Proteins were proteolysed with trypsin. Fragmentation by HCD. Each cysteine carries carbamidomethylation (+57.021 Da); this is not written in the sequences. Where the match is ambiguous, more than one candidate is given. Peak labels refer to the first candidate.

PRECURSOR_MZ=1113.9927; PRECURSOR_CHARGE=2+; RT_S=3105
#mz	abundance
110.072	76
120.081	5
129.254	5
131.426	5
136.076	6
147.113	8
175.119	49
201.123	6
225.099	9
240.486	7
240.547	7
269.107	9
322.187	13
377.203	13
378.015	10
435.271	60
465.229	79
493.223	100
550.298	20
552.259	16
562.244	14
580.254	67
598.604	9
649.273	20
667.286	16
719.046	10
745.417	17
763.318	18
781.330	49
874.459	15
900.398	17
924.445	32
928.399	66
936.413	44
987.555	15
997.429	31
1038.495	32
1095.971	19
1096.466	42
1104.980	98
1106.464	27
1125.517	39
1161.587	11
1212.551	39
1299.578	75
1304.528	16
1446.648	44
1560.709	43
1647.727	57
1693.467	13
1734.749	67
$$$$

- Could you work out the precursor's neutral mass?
  The value is 2225.971 Da, the product of (m/z − 1.00728) and 2.

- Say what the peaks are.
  {"110.072": "H immonium", "120.081": "F immonium", "175.119": "y1", "225.099": "internal-HS", "269.107": "internal-MH", "322.187": "y2", "435.271": "y3", "465.229": "a4", "493.223": "b4", "550.298": "y4", "552.259": "a5", "562.244": "b5-H2O", "580.254": "b5", "649.273": "b6-H2O", "667.286": "b6", "763.318": "b7-H2O", "781.330": "b7", "900.398": "a8", "924.445": "y8", "928.399": "b8", "936.413": "y17++", "997.429": "b9-H2O", "1038.495": "y9", "1104.980": "precursor-H2O++", "1125.517": "y10", "1212.551": "y11", "1299.578": "y12", "1446.648": "y13", "1560.709": "y14", "1647.727": "y15", "1734.749": "y16"}

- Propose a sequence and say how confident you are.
  [Gln->pyro-Glu]-QLMHSSNFSSSNGSTEDLFR (0.99)